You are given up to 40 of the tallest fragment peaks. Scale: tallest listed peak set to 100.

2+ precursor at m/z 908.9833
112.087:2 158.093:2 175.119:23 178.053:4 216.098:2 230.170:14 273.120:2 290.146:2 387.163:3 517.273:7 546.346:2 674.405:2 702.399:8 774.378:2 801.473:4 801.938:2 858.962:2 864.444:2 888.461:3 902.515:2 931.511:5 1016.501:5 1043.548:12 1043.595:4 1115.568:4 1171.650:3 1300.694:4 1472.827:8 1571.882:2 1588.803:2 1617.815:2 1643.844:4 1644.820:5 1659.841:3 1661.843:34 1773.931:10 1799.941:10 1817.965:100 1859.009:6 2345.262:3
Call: TNEK[TMT6plex]VELQELNDR (confidence 0.99)
Error: -0.5 ppm; Measured neutral mass: 1815.952 Da
Assignments: {"175.119": "y1", "230.170": "cleaved tag", "1472.827": "y10", "702.399": "b4", "517.273": "y4", "1016.501": "y8", "1115.568": "y9", "1043.595": "b7", "1300.694": "b9", "801.473": "b5", "1171.650": "b8", "387.163": "y3-NH3", "158.093": "y1-NH3", "290.146": "y2", "112.087": "immonium R-NH3", "273.120": "y2-NH3", "216.098": "b2", "774.378": "y6", "674.405": "a4"}

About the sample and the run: Sample source (organism): Homo sapiens. Sample details: material: esophageal biopsy; multiplexed: Barrett's esophagus, paired adjacent normal and non-Barrett's control biopsies. Protein digestion was performed with trypsin. Tandem mass spectra were obtained on Q Exactive HF-X. Fragment peaks have been charge-reduced to 1+ wherever their charge could be determined.